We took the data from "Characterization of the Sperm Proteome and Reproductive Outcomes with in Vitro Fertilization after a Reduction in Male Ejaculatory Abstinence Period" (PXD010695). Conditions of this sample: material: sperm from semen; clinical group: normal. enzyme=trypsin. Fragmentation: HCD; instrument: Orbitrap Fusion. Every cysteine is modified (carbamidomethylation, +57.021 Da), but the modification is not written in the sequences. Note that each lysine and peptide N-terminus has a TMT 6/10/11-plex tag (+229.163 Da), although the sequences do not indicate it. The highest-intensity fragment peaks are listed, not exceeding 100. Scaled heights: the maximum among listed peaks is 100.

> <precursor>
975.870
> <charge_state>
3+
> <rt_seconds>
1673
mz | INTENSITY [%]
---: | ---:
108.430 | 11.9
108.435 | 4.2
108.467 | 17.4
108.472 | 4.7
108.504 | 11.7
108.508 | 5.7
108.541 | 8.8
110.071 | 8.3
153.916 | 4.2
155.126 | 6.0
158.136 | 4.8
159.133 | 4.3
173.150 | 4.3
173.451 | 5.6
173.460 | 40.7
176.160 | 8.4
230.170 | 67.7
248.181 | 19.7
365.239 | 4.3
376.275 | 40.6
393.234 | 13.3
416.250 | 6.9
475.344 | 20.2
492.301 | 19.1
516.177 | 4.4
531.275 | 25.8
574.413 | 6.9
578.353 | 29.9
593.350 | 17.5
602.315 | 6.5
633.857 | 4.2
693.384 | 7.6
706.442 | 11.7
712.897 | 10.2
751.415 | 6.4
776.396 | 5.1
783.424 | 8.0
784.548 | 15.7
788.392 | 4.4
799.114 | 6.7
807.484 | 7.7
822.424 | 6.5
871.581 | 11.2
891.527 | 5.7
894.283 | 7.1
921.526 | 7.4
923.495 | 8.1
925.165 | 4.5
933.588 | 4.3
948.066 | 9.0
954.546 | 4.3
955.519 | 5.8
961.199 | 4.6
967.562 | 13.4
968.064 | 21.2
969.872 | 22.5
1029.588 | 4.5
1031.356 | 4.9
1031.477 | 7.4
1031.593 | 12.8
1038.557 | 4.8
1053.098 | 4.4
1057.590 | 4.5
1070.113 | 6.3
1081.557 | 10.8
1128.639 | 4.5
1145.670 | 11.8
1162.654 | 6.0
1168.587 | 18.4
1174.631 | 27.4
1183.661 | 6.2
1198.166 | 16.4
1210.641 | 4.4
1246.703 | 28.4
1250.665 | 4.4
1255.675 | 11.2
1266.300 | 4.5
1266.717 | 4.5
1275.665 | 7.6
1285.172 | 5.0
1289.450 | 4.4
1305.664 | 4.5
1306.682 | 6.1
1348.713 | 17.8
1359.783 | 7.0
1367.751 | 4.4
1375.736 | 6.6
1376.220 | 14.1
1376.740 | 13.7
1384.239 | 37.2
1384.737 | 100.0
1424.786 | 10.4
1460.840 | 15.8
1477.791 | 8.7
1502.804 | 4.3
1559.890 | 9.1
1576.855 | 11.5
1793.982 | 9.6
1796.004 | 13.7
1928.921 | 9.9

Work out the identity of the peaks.
tag ion = 230.170, y1 = 376.275, b1 = 416.250, b2 = 531.275, y3 = 578.353, b3 = 602.315, y7++ = 633.857, y4 = 693.384, y9++ = 712.897, b8++ = 751.415, b4 = 788.392, y15+++ = 799.114, y5 = 822.424, y10++ = 891.527, y11++ = 948.066, prec-H2O+++ = 969.872, b6 = 1031.477, y14++ = 1162.654, b14++ = 1174.631, y15++ = 1198.166, y16++ = 1255.675, y7 = 1266.717, b16++ = 1275.665, y8 = 1367.751, y9 = 1424.786

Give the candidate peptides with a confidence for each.
WDAWNELKGTSKEDAMK
ID confidence: 99%
Other contenders: none close